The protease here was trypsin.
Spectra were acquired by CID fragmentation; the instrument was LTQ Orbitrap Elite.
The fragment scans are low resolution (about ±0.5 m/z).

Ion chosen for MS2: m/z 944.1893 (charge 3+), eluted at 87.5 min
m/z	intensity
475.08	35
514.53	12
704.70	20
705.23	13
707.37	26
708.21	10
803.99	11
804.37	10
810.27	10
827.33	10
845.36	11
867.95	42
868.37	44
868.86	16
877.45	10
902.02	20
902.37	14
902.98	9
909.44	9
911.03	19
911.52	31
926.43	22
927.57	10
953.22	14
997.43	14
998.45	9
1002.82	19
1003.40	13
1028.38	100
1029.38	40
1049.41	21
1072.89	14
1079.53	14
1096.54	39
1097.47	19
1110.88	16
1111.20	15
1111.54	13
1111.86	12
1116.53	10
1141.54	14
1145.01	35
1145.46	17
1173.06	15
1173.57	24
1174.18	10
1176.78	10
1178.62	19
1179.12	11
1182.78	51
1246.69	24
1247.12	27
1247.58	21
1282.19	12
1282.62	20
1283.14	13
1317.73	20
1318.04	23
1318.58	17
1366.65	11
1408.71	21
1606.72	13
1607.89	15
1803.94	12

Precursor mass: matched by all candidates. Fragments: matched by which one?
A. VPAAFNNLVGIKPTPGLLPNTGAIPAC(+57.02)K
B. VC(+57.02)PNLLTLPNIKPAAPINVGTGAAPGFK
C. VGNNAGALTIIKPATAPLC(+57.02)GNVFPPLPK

Option: A; peptide: VPAAFNNLVGIKPTPGLLPNTGAIPAC(+57.02)K.

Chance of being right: 0.99
Assignments: 475.08 is y(4), 1028.38 is y(10), 1141.54 is y(11), 1408.71 is y(14), 704.70 is y(14)^2, 1606.72 is y(16), 803.99 is y(16)^2, 868.37 is y(17)^2, 953.22 is y(19)^2, 1002.82 is y(20)^2, 1116.53 is y(22)^2, 1173.57 is y(23)^2, 1247.12 is y(24)^2, 1282.62 is y(25)^2, 1318.04 is y(26)^2, 1366.65 is y(27)^2, 911.52 is y(27)^3, 827.33 is b(8), 926.43 is b(9), 1096.54 is b(11), 845.36 is b(17)^2, 902.02 is b(18)^2, 1178.62 is b(24)^2, 810.27 is b(8)-NH3, 909.44 is b(9)-NH3, 1079.53 is b(11)-NH3, 927.57 is b(9) 13C, 1029.38 is y(10) 13C, 1097.47 is b(11) 13C, 1607.89 is y(16) 13C